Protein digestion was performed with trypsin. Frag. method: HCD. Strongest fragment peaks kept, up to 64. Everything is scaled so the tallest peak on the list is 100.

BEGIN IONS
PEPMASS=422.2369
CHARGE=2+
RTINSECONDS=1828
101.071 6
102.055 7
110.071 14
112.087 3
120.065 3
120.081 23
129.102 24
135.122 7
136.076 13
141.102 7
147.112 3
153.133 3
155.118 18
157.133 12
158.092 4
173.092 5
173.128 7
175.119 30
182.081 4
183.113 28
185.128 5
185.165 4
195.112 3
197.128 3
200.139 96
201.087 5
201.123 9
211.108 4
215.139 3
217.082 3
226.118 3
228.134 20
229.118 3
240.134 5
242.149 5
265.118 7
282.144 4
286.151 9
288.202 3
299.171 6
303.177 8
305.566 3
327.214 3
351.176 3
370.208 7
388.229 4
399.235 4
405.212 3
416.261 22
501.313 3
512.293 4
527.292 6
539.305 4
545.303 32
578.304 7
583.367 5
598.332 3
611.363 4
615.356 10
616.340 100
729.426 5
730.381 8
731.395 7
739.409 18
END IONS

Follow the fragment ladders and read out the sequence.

Converting the precursor at m/z 422.2369 (2+) to neutral mass gives 842.459 Da.

y fragments, read from the C-terminus, starting with one water and one proton (19.018):
y1 175.119: +156.101 = R
y2 303.177: +128.058 = Q
y3 416.261: +113.084 = L/I
y4 545.303: +129.042 = E
y5 616.340: +71.037 = A
y6 729.426: +113.086 = L/I
End of the y ladder to MH+: 114.04 = N

b ladder from the N-terminus, baseline proton = 1.007:
b2 228.134: +227.127 = a gap consistent with A + R, or L/I + N, or Q + V
b3 299.171: +71.037 = A

The matching peptide is NLAELQR; 842.461 Da is its calculated mass. Note that the steps do not separate L from I.

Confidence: confident
Peak annotations:
616.340: y5
200.139: a2
545.303: y4
175.119: y1
416.261: y3
228.134: b2
157.133: internal-LA-28
286.151: y2-17
303.177: y2
102.055: imm E
299.171: b3
101.071: imm Q
527.292: y4-18
201.087: internal-AE
173.092: internal-AE-28
185.128: internal-LA
242.149: internal-LQ
729.426: y6
211.108: b2-17
399.235: y3-17
158.092: y1-17
282.144: b3-17
598.332: y5-18
112.087: imm R-17